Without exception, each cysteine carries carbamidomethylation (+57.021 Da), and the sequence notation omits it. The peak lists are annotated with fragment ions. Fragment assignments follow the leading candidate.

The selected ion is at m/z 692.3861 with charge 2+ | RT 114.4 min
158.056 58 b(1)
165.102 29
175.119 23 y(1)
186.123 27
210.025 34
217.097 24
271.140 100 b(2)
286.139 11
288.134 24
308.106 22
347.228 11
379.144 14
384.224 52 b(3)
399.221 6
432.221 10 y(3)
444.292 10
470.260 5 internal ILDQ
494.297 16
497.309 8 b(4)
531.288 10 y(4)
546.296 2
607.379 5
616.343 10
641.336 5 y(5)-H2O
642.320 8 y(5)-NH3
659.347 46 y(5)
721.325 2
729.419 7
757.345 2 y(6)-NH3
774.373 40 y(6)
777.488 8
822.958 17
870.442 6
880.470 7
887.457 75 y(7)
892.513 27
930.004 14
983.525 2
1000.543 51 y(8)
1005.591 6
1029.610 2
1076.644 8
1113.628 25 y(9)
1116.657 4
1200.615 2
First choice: [+43.0058]-NILILDQVQER
How sure: 0.90
Next best: none close
Modified residues: carbamylation on the N-terminus | Formula: C59H102N18O20 | Monoisotopic mass: 1382.7518 Da | Cleavages seen: 9 of 10 | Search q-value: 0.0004 | Protein's organism: Salmo salar | Neutral mass: 1382.758 Da

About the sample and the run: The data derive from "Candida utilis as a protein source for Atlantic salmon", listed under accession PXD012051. The sample under study is from Salmo salar. Experimental condition: material: blood plasma. Digestion enzyme: trypsin. Instrument: Q Exactive.